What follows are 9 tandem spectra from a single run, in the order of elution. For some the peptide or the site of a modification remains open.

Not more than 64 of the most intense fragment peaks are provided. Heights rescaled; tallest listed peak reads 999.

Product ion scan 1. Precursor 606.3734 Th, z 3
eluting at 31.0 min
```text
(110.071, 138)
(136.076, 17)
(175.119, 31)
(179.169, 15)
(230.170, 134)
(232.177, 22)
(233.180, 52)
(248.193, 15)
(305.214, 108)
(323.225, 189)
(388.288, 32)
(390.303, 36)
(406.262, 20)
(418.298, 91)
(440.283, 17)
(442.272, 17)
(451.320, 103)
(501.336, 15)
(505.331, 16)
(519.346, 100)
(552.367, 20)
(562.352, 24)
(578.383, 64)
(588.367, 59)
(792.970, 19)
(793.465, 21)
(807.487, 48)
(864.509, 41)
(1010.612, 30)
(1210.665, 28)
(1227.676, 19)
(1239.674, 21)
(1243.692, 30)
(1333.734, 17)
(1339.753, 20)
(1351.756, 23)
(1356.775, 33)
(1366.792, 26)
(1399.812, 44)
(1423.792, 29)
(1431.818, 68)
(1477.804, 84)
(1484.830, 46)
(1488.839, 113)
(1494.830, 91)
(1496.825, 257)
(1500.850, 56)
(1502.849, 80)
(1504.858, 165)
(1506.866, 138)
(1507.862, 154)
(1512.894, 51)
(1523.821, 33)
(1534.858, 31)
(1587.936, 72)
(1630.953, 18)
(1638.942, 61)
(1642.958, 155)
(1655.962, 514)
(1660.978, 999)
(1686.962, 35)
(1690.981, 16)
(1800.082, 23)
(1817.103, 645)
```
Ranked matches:
#1 (+304.21)-LSSNNNK(+304.21)K(+304.21) - 0.25
Matched peaks:
305.214	whole tag
390.303	a1
418.298	b1
451.320	y1
505.331	b2
1366.792	b7
1399.812	y7
1817.103	precursor

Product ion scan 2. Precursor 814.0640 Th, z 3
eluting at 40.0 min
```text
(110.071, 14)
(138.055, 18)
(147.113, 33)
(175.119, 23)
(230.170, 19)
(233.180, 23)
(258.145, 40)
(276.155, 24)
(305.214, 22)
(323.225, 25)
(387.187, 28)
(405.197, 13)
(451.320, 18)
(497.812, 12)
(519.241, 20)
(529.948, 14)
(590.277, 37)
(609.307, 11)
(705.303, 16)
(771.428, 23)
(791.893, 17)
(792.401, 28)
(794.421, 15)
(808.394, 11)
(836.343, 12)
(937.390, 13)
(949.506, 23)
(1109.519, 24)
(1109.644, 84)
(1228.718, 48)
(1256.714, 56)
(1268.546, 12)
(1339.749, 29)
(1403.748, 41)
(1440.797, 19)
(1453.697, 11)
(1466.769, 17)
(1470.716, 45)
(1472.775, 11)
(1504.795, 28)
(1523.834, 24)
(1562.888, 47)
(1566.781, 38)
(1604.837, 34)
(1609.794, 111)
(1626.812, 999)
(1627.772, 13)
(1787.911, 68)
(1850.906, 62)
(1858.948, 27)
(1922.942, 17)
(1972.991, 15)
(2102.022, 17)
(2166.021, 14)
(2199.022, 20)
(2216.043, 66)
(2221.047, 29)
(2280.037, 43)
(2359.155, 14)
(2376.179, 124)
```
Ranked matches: not identified

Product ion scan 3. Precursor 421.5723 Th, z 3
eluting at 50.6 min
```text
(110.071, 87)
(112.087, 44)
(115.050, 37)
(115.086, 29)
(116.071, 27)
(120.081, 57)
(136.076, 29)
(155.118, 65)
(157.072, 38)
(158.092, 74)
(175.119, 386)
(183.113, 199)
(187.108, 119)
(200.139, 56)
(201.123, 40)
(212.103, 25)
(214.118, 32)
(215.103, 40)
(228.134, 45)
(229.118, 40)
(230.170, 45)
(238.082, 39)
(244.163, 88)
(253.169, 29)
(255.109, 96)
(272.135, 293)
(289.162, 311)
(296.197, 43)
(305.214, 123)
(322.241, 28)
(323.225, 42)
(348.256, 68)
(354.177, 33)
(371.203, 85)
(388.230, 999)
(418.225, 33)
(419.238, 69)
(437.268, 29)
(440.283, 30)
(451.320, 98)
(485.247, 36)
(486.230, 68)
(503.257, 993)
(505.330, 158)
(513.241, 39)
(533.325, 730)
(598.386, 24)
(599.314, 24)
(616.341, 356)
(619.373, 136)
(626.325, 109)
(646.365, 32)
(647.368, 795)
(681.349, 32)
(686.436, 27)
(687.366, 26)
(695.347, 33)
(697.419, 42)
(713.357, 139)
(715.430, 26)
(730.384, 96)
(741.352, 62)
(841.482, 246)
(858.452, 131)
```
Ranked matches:
#1 (+304.21)-DINLDVNR - 0.85
#2 (+304.21)-IDNLDVNR - 0.10
More than one sequence is compatible with the scan.
Theoretical neutral mass: 1261.6951 Da | Precursor mass error: -0.0 ppm | Bonds covered: 6 of 7
Matched peaks (first sequence):
112.087	imm(R-NH3)
158.092	y1-NH3
175.119	y1
187.108	internal-DV-CO
200.139	internal-IN-CO
201.123	internal-LD-CO
214.118	internal-VN
215.103	internal-DV
228.134	internal-IN
229.118	internal-LD
272.135	y2-NH3
289.162	y2
305.214	whole tag
371.203	y3-NH3
388.230	y3
485.247	y4-H2O
486.230	y4-NH3
503.257	y4
505.330	a2
533.325	b2
599.314	y5-NH3
616.341	y5
619.373	a3
647.368	b3
713.357	y6-NH3
730.384	y6
858.452	b5-NH3

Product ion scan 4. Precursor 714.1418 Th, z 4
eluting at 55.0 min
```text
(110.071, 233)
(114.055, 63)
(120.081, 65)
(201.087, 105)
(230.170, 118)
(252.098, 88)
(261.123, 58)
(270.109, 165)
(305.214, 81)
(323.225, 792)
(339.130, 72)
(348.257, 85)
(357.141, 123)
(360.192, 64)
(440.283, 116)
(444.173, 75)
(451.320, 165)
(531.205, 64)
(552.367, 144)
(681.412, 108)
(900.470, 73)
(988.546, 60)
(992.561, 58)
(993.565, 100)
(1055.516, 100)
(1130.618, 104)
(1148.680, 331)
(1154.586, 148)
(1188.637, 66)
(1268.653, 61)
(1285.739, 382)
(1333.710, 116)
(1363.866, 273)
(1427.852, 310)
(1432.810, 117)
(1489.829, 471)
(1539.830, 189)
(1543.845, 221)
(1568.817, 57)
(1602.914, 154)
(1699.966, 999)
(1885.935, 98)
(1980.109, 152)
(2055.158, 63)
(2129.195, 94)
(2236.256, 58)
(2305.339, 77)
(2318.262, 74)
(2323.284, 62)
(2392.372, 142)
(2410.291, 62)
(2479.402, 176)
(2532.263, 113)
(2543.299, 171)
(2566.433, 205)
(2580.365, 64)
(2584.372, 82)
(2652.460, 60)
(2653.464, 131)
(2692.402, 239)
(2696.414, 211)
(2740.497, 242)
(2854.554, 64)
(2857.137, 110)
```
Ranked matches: none found

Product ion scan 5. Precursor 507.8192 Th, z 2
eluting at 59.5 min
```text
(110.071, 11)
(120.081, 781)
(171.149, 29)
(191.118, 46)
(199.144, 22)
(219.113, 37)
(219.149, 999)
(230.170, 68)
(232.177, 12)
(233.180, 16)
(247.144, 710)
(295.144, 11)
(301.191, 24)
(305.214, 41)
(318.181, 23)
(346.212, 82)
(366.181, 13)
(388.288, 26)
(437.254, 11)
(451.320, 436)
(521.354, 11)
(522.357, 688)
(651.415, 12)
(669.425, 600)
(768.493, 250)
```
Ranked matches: no confident match

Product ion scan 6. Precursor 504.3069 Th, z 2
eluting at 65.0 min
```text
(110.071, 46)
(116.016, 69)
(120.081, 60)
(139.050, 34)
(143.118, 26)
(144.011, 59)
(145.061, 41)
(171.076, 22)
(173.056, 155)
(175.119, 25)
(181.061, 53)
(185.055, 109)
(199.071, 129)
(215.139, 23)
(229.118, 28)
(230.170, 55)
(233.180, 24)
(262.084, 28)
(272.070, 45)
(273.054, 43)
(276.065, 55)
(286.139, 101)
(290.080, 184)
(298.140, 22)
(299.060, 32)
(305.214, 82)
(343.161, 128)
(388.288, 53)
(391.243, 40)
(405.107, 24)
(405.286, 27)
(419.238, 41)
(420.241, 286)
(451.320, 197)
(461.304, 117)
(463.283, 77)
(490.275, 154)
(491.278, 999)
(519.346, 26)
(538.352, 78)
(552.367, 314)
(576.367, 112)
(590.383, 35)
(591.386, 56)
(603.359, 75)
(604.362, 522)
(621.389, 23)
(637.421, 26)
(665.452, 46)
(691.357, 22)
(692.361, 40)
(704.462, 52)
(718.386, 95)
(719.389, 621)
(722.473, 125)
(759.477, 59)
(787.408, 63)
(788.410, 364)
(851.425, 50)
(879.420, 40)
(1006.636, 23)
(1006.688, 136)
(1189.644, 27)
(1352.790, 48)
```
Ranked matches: unknown

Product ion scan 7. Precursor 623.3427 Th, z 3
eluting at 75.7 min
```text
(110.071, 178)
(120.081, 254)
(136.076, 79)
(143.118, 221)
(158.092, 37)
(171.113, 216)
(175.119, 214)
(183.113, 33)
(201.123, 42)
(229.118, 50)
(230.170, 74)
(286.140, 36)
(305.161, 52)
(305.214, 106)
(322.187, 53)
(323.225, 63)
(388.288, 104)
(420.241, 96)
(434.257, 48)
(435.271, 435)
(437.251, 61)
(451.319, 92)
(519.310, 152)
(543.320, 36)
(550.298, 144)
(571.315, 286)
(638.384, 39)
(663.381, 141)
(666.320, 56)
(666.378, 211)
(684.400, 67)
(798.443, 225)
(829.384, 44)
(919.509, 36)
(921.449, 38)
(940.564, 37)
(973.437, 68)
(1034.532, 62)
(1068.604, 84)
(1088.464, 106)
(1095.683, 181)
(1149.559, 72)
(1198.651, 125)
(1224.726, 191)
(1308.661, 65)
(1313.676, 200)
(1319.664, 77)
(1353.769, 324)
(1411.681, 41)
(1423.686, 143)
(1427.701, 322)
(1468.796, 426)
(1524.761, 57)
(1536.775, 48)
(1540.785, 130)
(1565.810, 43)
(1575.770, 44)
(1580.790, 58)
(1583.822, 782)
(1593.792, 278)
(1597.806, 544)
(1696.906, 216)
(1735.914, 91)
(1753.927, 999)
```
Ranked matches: no reliable match

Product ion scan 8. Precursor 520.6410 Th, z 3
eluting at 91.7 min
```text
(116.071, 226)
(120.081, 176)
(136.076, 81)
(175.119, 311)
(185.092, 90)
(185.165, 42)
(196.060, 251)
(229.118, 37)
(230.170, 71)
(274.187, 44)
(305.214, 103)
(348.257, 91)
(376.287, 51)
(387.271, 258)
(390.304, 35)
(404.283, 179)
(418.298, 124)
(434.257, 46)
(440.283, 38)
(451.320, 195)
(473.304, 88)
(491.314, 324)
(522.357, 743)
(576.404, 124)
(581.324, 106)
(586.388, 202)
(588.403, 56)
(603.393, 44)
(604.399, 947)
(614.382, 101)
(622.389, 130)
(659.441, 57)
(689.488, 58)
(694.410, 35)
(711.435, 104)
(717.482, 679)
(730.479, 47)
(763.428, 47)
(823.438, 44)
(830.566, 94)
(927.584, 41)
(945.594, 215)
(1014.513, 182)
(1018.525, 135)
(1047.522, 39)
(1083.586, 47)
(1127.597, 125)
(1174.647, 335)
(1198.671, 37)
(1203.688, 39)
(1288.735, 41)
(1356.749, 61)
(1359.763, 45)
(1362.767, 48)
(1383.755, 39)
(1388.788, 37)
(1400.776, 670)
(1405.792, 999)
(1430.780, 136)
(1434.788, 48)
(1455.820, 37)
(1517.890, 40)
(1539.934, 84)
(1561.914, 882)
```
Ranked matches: none found

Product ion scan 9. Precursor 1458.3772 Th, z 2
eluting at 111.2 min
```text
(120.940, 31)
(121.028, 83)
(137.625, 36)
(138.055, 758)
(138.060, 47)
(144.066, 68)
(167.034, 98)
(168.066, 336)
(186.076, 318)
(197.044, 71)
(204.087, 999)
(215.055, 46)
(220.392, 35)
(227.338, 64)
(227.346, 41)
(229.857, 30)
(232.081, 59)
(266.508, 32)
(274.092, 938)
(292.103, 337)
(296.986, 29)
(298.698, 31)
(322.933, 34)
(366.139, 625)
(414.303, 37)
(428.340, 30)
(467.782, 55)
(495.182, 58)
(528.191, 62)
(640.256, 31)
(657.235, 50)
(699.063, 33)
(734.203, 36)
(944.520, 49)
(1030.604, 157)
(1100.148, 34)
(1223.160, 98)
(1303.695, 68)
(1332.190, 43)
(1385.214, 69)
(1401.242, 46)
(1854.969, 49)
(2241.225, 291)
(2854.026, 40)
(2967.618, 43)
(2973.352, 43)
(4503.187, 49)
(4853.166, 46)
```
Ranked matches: not identified

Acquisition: Sample: Rattus norvegicus. Young adult (8 weeks) and aged (70 weeks) rats received ethanol or water by gavage every other day ten times, then were tested for spatial memory and behavioral flexibility. Hippocampal proteomes and phosphoproteomes were compared between ethanol- and water-treated rats within each age group using TMTpro multiplexing, with one plex per age group fractionated into many runs. Conditions of this sample: material: hippocampus; time: young adult (8 weeks old at start); tmt mix: ethanol gavage and water gavage rats; fraction: 18. The protein sample was treated with trypsin for digestion. Analysis was carried out on Q Exactive HF.